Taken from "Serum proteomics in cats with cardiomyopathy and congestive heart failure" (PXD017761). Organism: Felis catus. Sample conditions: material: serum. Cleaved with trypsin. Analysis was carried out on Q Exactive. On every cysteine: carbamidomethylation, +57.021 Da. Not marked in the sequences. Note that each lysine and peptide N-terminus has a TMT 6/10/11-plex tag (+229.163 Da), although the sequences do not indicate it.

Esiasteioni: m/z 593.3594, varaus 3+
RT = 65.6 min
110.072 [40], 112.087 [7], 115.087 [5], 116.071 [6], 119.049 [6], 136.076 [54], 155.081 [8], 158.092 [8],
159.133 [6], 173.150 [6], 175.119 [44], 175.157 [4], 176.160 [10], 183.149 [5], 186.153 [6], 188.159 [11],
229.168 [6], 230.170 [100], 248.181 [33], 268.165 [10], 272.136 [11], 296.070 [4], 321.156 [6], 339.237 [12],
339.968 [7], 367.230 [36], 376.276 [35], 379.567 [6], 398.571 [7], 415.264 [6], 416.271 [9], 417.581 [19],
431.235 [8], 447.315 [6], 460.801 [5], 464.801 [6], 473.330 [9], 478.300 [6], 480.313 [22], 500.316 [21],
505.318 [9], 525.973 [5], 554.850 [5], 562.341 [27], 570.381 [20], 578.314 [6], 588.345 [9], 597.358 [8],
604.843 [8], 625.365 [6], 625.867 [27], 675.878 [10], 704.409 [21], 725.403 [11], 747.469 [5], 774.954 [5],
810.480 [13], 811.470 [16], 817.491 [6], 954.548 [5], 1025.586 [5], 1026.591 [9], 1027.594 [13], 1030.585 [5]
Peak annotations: 230.17 cleaved tag; 136.08 Imm-Y; 376.28 y1; 570.38 y3; 473.33 y2; 604.84 b6 2+; 578.31 b3
Match: YGQWSKPPK
Certainty: probable, 95%
Modifications: only the fixed ones; Calculated mass: 1777.0495 Da; Mass error: +3.8 ppm; Cleavages seen: 4 of 8; From protein: Sushi domain-containing protein (CFH, A0ABI7ZF47); Protein positions: 1102-1110; Protein's organism: Felis catus; Stretches of unproven order: Y1-Q3, W4-K6